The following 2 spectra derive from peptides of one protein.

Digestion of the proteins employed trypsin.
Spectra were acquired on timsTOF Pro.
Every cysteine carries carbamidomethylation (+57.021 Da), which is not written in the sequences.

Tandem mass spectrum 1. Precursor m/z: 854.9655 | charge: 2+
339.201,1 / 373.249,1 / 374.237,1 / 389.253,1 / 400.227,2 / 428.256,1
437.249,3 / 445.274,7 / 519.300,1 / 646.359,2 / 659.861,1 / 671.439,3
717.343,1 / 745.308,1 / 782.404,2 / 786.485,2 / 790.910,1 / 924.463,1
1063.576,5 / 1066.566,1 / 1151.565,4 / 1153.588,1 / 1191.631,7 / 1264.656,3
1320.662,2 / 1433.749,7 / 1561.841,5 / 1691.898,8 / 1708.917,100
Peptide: FKLEQNYDLIANLK 99%
Peak assignments: 374.237 is y3 | 445.274 is y4 | 671.439 is y6 | 786.485 is y7 | 1063.576 is y9 | 1191.631 is y10 | 1320.662 is y11 | 1433.749 is y12 | 1561.841 is y13 | 389.253 is b3 | 646.359 is b5 | 1151.565 is b9 | 1264.656 is b10 | 428.256 is y4-NH3 | 1708.917 is precursor

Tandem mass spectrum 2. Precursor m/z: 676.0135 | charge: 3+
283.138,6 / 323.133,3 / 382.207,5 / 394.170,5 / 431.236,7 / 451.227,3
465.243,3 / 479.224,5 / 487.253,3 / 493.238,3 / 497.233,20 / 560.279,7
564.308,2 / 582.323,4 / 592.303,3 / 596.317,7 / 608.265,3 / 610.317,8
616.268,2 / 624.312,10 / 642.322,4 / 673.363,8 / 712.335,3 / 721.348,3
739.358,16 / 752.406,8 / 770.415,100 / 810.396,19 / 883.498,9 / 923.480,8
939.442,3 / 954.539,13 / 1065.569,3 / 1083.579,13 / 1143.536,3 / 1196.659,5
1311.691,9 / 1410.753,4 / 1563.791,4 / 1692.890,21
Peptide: GFEPGGAVDIEAIPLEFHK 99%
Peak assignments: 431.236 is y3 | 560.279 is y4 | 673.363 is y5 | 770.415 is y6 | 883.498 is y7 | 954.539 is y8 | 1083.579 is y9 | 1196.659 is y10 | 1311.691 is y11 | 1410.753 is y12 | 1692.890 is y16 | 616.268 is b7 | 752.406 is y6-H2O | 1065.569 is y9-H2O | 283.138 is int PGGA | 382.207 is int PGGAV | 487.253 is int PLEF | 497.233 is int PGGAVD | 624.312 is int PLEFH

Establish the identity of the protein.
Serpin peptidase inhibitor, clade D (heparin cofactor), member 1 (serpind1, A0A8C9XFF1, Sander lucioperca).

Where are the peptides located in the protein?
GFEPGGAVDIEAIPLEFHK (37-55), FKLEQNYDLIANLK (403-416).

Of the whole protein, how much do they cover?
Coverage 7% (33/505 residues).